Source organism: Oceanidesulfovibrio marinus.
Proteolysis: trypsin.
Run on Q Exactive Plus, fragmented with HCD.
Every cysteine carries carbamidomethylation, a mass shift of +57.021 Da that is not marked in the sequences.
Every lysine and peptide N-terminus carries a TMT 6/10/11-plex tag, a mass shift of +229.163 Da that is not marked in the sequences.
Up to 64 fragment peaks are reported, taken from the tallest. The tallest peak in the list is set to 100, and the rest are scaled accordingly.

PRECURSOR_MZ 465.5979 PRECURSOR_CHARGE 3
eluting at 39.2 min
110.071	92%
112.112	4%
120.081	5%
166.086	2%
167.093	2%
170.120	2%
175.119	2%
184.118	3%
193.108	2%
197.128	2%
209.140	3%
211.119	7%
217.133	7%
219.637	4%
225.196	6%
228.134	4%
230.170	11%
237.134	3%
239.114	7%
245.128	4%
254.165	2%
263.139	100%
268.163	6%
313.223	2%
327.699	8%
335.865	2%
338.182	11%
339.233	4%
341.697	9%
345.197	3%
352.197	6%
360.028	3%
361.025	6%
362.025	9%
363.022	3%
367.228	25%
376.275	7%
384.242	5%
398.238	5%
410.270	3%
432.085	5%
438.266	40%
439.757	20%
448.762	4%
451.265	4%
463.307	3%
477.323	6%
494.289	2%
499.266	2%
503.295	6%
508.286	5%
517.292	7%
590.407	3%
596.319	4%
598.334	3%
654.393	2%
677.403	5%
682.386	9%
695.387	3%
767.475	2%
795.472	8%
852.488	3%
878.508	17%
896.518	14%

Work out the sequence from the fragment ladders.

The precursor at m/z 465.5979, charge 3+, has a neutral mass of 1393.772 Da.

y ladder, read from the C-terminal end, beginning with water plus a proton (19.018):
y1 166.086: +147.068 = F
y2 263.139: +97.053 = P
y4 499.266: +236.127 = a gap that fits H + V (order open)
From the last y ion to the whole peptide (MH+): 895.51 = a gap, left open

b ions: N-terminus first, starting mass one proton (1.007):
b1 367.228: +366.221 = H with the terminal +229.16
b2 438.266: +71.038 = A
b4 682.386: +244.120 = a gap that fits F + P, or L/I + M (order open)
b5 795.472: +113.086 = L/I
b6 896.518: +101.046 = T

These steps get as far as HA{244.120}LT{236.127}PF, leaving the gaps open. Read L as L or I.

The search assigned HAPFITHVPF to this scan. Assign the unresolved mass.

The gap of 244.120 is PF, calculated 244.121.
The gap of 236.127 is HV, calculated 236.127.
Total: 1393.771 Da calculated, 1393.772 Da from the precursor.

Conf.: 99%
Explained peaks: y2 (263.14) | immonium H (110.07) | b2 (438.27) | b1 (367.23) | b6-H2O^2 (439.76) | b6-H2O (878.51) | b6 (896.52) | whole tag (230.17) | int(THV) (338.18) | b4^2 (341.70) | b4 (682.39) | b5 (795.47) | int(TH-CO) (211.12) | int(TH) (239.11) | b7^2 (517.29) | b3^2 (268.16) | int(ITH) (352.20) | immonium F (120.08) | b7-H2O^2 (508.29) | b5^2 (398.24) | b6^2 (448.76) | int(ITHV) (451.27) | b2^2 (219.64) | a1 (339.23) | int(PFITH) (596.32) | y2-H2O (245.13) | int(HV) (237.13) | a2 (410.27) | int(HV-CO) (209.14) | b1^2 (184.12) | y6-H2O (695.39) | a5 (767.48) | y1 (166.09) | a4 (654.39) | int(VP) (197.13) | y4 (499.27)